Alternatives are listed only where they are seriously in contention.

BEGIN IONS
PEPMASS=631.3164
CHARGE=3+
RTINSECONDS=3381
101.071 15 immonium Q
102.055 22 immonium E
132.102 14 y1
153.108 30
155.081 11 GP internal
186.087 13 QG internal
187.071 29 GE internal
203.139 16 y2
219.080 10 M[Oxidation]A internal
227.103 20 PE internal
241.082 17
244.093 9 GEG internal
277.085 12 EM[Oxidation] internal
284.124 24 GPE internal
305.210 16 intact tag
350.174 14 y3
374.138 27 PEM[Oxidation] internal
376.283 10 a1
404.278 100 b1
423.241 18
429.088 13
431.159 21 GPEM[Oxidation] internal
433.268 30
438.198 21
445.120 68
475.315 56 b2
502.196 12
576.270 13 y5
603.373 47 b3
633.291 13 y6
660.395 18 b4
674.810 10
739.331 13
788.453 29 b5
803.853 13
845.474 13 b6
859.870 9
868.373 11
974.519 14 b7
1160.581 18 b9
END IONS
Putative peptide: [iTRAQ8plex]-VAQGQGEGEVGPEM[Oxidation]AL
P(correct): 0.99
PTMs: an iTRAQ 8-plex tag on the N-terminus and oxidation on M14; Elemental formula: C72[13C]7H130N21[15N]O29S; Monoisotopic mass: 1890.9300 Da; Error: -1.4 ppm; Matched intensity: 70%; Bonds covered: 13 of 15; Source protein: NADH dehydrogenase [ubiquinone] 1 beta subcomplex subunit 7 (Ndufb7, D3ZLT1); Position in protein: 122-137; Neutral mass: 1890.927 Da; Order taken from the database: G8-E9, P12-E13

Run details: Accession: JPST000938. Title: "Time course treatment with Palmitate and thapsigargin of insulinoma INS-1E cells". Biological source: Rattus rattus. The sample: material: INS-1E insulinoma cells; strain: INS-1E. Protein digestion was performed with trypsin. Run on LTQ Orbitrap Velos, fragmented with HCD.